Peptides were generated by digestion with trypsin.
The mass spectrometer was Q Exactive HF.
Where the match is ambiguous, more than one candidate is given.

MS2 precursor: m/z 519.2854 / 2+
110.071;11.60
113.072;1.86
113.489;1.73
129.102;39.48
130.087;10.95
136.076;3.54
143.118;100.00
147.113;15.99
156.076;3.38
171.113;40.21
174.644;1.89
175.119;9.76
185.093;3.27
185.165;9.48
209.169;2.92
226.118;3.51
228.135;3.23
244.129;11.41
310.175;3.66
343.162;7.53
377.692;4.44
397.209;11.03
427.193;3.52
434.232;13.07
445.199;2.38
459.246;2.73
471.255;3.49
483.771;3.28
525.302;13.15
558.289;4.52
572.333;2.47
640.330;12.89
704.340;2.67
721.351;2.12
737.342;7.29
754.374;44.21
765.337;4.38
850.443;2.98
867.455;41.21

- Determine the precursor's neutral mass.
  It is 1036.556 Da, since (m/z − 1.00728) × 2 gives that value.

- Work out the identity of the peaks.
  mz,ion
147.113,y1 +K
310.175,y2 +Y
397.209,y3 +S
525.302,y4 +K
640.330,y5 +D
754.374,y6 +N
377.692,y6²⁺
867.455,y7 +I
434.232,y7²⁺
483.771,y8²⁺ +V
171.113,b2 +AV
129.102,y1-H2O
130.087,y1-NH3
737.342,y6-NH3
143.118,a2
228.135,IN internal
244.129,DK internal
343.162,IND internal
471.255,INDK internal
136.076,immonium Y

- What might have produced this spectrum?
  AVINDKSYK 0.99

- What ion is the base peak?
  m/z 143.118 is identified as a2, representing the first 2 residues (AV), charge 1+, minus CO.